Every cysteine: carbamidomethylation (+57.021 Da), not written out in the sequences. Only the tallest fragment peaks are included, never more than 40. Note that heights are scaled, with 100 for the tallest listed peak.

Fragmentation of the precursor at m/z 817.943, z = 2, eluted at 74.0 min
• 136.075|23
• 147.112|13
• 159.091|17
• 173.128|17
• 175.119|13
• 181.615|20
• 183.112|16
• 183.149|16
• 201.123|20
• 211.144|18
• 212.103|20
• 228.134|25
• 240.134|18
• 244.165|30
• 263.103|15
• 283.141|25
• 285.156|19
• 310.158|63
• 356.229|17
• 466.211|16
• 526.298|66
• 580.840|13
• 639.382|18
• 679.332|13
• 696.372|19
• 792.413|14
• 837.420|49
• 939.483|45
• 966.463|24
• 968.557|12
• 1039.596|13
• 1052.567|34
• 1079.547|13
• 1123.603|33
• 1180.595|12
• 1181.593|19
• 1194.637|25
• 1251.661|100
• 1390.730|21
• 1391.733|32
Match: GVAGVGAAIFINWGFR - 99%
Monoisotopic mass: 1633.8729 Da
Matched intensity: 39%
Source protein: NADH dehydrogenase [ubiquinone] 1 subunit C2 (ND-B14.5B, Q9VQM2)
Residues: 32-47
Protein's organism: Drosophila melanogaster
Observed mass: 1633.871 Da
Order not shown by the fragments: G1-A3, N12-F15
Peak identities: 175.119 = y1, 679.332 = y5, 792.413 = y6, 939.483 = y7, 1052.567 = y8, 1123.603 = y9, 1194.637 = y10, 1251.661 = y11, 228.134 = b3, 285.156 = b4, 1390.730 = y13-NH3, 159.091 = imm. W, 1391.733 = y13-NH3 13C

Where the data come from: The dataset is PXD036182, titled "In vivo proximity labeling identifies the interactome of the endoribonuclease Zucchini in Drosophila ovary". The sample derives from Drosophila melanogaster. Conditions of this sample: material: ovary; genotype: transgenic Zucchini-TurboID; treatment: bait: Zucchini-TurboID; extract: streptavidin-enriched biotinylated peptides. Digest: trypsin. Acquisition details: instrument Orbitrap Eclipse, fragmentation HCD.